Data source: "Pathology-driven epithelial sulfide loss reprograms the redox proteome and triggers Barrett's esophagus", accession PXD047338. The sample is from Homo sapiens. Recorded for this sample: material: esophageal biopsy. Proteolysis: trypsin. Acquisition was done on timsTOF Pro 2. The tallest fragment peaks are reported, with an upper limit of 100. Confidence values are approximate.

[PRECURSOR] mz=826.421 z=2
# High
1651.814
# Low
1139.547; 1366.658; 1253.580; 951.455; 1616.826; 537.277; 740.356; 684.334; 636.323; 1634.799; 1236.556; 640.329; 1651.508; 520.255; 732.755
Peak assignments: 537.277 -> y4 | 951.455 -> y8 | 1139.547 -> y10 | 1253.580 -> y11 | 1366.658 -> y12 | 520.255 -> y4-NH3 | 1236.556 -> y11-NH3
Suggested sequence: TALINSTGEEVAM[+31.9898]RK 35%; alternatively other 65%